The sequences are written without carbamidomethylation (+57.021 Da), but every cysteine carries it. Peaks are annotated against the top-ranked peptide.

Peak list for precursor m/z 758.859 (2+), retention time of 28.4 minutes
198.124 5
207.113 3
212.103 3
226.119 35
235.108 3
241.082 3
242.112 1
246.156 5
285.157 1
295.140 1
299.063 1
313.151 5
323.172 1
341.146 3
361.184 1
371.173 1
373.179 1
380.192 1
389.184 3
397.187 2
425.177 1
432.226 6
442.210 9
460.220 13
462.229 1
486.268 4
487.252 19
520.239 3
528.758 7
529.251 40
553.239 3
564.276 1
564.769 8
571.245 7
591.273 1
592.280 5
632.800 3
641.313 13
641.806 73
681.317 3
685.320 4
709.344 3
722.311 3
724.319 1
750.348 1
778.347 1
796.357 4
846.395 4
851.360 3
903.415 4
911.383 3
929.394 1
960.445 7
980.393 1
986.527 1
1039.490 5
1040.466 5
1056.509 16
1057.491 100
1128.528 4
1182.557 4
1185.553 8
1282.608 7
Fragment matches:
| m/z | ion |
|---|---|
| 487.252 | y4 |
| 846.395 | y8 |
| 903.415 | y9 +G |
| 960.445 | y10 +G |
| 1057.491 | y11 +P |
| 529.251 | y11 2+ |
| 1128.528 | y12 +A |
| 564.769 | y12 2+ |
| 1185.553 | y13 +G |
| 1282.608 | y14 +P |
| 641.806 | y14 2+ |
| 685.320 | y15 2+ +S |
| 235.108 | b2 +FS |
| 389.184 | b4 +PG |
| 460.220 | b5 +A |
| 1039.490 | y11-H2O |
| 1040.466 | y11-NH3 |
| 520.239 | y11-H2O 2+ |
| 632.800 | y14-H2O 2+ |
| 371.173 | b4-H2O |
| 442.210 | b5-H2O |
| 207.113 | a2 |
| 432.226 | a5 |
| 750.348 | precursor-NH3 2+ |
| 198.124 | int. QP-CO |
| 212.103 | int. PN |
| 226.119 | int. QP |
| 242.112 | int. SPG |
| 295.140 | int. SQP-H2O |
| 313.151 | int. SQP |
| 323.172 | int. PGAP |
| 341.146 | int. PNQ(deam) |
| 380.192 | int. PGAPG |
Best hit: FSPGAPGGSGSQPNQ(deam)K
P(correct): 55%
Competing matches: FSPGAPGGSGSQPN(deam)QK [30%]; FSPGAPGGSGSQ(deam)PNQK [15%]
These differ only in where the modification sits.
From protein: Zyxin (ZYX, Q15942)

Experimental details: The sample was prepared from Homo sapiens. Sample details: run type: fraction series; material: cell lysate tryptic digest; method: 2D SCX-RP UHPLC-MS/MS, short gradients; fraction: SCX 20 mM salt step. The protein sample was treated with trypsin for digestion. Fragmented using HCD.